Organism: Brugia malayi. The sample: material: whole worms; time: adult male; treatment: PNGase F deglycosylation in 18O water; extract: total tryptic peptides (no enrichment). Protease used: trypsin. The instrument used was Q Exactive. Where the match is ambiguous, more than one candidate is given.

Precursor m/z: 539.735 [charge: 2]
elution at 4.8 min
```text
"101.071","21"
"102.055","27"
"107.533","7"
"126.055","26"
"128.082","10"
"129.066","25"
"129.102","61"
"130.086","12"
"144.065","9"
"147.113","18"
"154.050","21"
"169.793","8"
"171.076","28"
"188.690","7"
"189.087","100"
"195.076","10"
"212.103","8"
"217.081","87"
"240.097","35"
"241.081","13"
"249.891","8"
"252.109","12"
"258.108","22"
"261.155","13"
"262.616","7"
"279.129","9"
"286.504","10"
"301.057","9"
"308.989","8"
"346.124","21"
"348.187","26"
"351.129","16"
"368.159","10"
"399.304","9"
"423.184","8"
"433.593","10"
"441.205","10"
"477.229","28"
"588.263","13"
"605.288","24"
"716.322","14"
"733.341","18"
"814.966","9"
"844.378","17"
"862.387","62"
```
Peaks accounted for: imm Q 101.07, imm E 102.06, y1-H2O 129.10, y1-NH3 130.09, y1 147.11, a2 189.09, b2 217.08, int EQ-H2O 240.10, int EQ 258.11, y2 261.16, b3 346.12, y3 348.19, y7-NH3^2+ 423.18, y4 477.23, y5-NH3 588.26, y5 605.29, y6-NH3 716.32, y6 733.34, y7-H2O 844.38, y7 862.39
Likeliest peptide: SEEQQESNK (firm)
Modifications: none
Molecular formula: C41H67N13O21
Intensity explained: 68%
Protein: Bm5950, isoform a (Bm5950, A0A0J9XPZ5)
Position in protein: 76-84
Taxon: Brugia malayi
Measured neutral mass: 1077.455 Da
Residues whose order the peaks leave open: S1-E2